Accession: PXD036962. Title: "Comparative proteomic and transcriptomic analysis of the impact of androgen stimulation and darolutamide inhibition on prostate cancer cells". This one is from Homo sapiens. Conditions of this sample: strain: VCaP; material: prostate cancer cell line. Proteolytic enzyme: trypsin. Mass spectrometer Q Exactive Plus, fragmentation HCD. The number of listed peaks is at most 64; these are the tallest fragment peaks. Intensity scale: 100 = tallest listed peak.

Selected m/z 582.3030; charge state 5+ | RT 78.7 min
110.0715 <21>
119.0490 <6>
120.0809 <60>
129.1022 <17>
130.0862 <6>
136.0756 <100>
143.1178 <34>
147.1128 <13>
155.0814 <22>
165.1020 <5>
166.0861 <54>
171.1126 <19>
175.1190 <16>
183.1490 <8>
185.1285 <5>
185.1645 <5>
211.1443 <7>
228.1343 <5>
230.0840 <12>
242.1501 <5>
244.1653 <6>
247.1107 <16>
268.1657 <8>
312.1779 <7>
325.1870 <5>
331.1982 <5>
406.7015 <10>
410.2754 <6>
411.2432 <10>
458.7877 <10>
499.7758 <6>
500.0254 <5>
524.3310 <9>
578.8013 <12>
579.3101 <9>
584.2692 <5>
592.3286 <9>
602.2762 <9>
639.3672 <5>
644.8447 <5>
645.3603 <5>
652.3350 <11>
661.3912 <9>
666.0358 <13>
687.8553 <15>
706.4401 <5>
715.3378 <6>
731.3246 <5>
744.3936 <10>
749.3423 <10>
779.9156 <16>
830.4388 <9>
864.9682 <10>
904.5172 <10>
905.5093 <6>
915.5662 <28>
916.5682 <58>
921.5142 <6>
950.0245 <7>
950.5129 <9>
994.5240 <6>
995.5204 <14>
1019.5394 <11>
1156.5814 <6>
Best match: VASDTQFYPGLGLALAFHDGSVHIVHR (99%)
PTMs: none; Chemical formula: C133H199N37O37; Theoretical neutral mass: 2906.4828 Da; Share of listed intensity explained: 58%; Bond coverage: 19 of 26; Protein: Mediator of RNA polymerase II transcription subunit 16 (MED16, Q9Y2X0); Location: 370-396; Species: Homo sapiens
Peaks accounted for:
* 136.0756 = imm(Y)
* 120.0809 = imm(F)
* 143.1178 = a2
* 155.0814 = internal-PG
* 110.0715 = imm(H)
* 171.1126 = b2
* 175.1190 = y1
* 779.9156 = y14 2+
* 687.8553 = y12 2+
* 666.0358 = y19 3+
* 578.8013 = y10 2+
* 652.3350 = y11 2+
* 1019.5394 = y9
* 744.3936 = y13 2+
* 904.5172 = y8
* 411.2432 = y3
* 864.9682 = y16 2+
* 749.3423 = b7
* 602.2762 = b6
* 524.3310 = y4
* 661.3912 = y5
* 268.1657 = internal-PGL
* 312.1779 = y2
* 950.0245 = y18 2+
* 921.5142 = y17 2+
* 1156.5814 = y10
* 325.1870 = internal-PGLG
* 242.1501 = internal-GLA
* 228.1343 = internal-GLG
* 584.2692 = b6-H2O
* 185.1285 = internal-LA
* 331.1982 = y5 2+
* 731.3246 = b7-H2O